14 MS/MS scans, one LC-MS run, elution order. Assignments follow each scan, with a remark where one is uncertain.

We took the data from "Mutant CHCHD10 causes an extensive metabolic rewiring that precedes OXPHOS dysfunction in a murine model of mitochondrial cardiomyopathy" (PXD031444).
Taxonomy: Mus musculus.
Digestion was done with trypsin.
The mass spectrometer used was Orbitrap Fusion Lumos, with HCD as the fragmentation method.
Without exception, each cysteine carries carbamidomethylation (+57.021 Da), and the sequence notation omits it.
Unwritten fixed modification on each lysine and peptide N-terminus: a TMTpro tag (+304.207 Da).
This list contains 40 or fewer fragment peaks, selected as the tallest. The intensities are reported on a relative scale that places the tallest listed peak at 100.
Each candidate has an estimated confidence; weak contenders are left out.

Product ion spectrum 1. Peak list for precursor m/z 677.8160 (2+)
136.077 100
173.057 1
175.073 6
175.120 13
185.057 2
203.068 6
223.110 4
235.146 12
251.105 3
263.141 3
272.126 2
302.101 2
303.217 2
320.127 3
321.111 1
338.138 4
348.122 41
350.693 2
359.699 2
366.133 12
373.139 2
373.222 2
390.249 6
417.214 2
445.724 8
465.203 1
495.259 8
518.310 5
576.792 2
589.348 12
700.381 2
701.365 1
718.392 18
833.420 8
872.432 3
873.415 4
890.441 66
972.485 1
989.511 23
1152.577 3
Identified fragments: no ion series assigned
Candidate: not identified

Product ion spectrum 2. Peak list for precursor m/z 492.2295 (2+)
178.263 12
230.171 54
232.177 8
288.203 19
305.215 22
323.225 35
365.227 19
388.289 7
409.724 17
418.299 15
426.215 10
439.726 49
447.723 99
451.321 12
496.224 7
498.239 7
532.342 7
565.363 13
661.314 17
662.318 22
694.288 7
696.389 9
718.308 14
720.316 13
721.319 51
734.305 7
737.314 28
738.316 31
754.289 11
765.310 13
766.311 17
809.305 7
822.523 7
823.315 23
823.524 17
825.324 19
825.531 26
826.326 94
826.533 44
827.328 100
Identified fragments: no ion series assigned
Candidate: unidentified

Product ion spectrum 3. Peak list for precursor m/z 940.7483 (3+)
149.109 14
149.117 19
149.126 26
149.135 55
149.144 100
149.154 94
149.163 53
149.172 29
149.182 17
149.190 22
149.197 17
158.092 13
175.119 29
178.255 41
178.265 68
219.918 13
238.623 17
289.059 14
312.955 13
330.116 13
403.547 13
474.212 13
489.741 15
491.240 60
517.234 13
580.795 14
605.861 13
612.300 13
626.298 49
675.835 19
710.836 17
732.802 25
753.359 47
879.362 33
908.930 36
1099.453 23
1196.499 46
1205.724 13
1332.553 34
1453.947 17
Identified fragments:
175.12  y1+
491.24  y4+
879.36  y8+
1099.45  y10+
1196.50  y11+
489.74  b6++
626.30  b8++
675.84  b9++
158.09  y1-NH3+
474.21  y4-NH3+
Candidate: GRCENGLCVCNPGYSGEDCGVR
ID confidence: 90%

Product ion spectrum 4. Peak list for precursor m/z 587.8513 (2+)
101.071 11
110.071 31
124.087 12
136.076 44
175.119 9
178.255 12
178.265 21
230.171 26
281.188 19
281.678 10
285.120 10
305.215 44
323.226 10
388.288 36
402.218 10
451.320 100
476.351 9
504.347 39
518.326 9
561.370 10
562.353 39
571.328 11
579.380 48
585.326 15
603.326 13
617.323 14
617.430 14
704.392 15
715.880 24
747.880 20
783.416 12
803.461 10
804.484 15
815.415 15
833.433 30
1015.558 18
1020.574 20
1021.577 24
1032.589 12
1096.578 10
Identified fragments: no ion series assigned
Candidate: no confident match

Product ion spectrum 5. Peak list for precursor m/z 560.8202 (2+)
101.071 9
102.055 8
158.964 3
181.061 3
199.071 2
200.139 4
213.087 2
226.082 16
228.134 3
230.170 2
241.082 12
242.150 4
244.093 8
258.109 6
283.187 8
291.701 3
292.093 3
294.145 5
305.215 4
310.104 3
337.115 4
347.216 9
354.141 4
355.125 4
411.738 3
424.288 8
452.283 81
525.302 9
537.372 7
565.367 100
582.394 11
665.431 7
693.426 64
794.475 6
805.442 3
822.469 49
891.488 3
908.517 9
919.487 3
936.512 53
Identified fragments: no ion series assigned
Candidate: unidentified

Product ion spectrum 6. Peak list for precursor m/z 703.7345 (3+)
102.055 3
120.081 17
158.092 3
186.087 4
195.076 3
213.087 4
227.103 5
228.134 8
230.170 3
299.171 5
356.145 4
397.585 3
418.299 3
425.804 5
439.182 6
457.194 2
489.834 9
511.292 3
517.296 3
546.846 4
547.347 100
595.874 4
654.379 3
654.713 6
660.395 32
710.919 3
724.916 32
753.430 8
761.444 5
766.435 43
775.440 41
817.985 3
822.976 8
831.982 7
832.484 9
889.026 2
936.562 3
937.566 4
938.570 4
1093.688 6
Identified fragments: no ion series assigned
Candidate: unassigned

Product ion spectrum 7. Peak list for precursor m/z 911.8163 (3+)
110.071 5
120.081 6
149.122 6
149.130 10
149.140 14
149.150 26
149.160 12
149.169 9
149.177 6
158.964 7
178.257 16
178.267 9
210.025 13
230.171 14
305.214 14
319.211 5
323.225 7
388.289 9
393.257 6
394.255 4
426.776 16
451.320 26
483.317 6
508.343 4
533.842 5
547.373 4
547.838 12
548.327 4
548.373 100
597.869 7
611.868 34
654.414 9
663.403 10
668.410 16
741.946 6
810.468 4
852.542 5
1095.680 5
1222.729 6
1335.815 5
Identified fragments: no ion series assigned
Candidate: unknown

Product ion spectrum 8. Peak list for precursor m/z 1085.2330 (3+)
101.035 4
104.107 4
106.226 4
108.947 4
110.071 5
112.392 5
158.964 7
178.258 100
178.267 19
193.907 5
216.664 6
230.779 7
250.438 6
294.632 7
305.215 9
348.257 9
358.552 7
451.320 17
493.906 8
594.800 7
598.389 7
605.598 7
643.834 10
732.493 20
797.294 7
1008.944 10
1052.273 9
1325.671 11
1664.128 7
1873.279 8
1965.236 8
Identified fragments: no ion series assigned
Candidate: not identified

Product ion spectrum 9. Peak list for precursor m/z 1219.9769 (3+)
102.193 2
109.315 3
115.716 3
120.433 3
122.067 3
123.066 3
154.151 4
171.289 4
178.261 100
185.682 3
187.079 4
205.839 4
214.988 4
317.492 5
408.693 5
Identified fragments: no ion series assigned
Candidate: none found

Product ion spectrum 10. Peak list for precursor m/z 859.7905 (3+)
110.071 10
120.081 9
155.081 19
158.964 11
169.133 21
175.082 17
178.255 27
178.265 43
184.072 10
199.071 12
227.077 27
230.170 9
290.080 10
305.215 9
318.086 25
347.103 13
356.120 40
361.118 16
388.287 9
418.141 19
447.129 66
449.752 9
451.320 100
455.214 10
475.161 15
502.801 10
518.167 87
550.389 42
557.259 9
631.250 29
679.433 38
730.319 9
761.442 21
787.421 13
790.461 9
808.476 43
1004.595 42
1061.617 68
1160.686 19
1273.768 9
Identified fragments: no ion series assigned
Candidate: not identified

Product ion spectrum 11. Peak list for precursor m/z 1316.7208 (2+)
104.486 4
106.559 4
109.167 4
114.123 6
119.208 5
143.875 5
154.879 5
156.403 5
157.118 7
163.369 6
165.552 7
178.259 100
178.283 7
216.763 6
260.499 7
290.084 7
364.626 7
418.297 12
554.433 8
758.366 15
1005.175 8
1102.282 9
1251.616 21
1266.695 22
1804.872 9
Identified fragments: no ion series assigned
Candidate: unidentified

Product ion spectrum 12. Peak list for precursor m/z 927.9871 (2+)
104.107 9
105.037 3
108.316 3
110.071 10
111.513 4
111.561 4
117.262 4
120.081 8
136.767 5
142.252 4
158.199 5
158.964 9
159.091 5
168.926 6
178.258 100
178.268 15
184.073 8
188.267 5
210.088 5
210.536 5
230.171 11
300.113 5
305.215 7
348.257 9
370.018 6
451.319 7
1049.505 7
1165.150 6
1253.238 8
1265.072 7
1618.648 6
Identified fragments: no ion series assigned
Candidate: not identified

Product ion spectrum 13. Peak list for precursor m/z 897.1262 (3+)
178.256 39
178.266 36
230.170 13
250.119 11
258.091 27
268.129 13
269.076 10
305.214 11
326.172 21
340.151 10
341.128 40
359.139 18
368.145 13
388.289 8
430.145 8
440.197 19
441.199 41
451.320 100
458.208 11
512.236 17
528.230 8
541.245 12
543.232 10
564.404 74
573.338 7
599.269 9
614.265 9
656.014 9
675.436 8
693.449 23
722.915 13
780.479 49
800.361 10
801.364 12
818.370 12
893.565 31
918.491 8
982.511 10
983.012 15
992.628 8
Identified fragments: no ion series assigned
Candidate: unidentified

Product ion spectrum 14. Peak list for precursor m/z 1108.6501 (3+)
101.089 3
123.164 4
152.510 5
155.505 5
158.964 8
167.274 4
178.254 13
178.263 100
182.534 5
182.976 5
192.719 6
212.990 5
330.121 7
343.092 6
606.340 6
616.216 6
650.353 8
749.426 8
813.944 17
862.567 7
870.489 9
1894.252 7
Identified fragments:
862.57  y6+
650.35  b7++
749.43  b9++
813.94  b10++
870.49  b11++
Candidate: STDGSKDVVEIAVPENLVGAILGK
ID confidence: 60%
Next best: something unlisted [40%]